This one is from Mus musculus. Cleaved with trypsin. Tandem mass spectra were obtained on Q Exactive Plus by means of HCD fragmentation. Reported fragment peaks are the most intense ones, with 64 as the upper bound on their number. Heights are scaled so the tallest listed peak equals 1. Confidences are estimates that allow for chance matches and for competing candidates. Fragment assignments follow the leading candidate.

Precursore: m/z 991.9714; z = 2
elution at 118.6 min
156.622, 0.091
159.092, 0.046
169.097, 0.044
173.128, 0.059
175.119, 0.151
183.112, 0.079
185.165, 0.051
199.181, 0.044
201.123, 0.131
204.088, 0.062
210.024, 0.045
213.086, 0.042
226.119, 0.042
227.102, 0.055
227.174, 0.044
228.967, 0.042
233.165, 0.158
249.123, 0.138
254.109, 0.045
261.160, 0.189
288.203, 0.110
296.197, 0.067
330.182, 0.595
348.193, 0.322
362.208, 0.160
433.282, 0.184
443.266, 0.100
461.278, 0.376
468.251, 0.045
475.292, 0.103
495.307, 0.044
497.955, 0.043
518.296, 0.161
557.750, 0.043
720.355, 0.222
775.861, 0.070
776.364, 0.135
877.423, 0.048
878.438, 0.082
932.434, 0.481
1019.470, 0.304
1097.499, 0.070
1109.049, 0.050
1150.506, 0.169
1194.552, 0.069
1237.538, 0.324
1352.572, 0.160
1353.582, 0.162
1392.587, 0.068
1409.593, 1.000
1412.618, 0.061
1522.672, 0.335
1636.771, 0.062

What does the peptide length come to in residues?
It contains 18 residues.

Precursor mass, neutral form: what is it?
Applying (m/z − 1.00728) × 2 yields 1981.928 Da.

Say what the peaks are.
175.119  y1+
288.203  y2+
518.296  y4+
720.355  y6+
932.434  y8+
1019.470  y9+
1150.506  y10+
1237.538  y11+
1352.572  y12+
1409.593  y13+
1522.672  y14+
201.123  b2+
348.193  b3+
461.278  b4+
183.112  b2-H2O+
330.182  b3-H2O+
443.266  b4-H2O+
173.128  a2+
433.282  a4+
199.181  internal LI-CO
213.086  internal PD
227.174  internal LI
233.165  internal FL-CO
249.123  internal TF
261.160  internal FL
362.208  internal TFL
475.292  internal TFLI
1353.582  y12+ isotope

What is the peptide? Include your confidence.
{"VTFLIGDSMSPDSDTELR": "good, 90%"}

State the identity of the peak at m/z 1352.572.
m/z: 1352.572 | Ion: y12+ | Description: the last 12 residues (DSMSPDSDTELR), charge 1+

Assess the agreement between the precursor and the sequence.
Computed m/z 991.9724, giving -1.0 ppm error.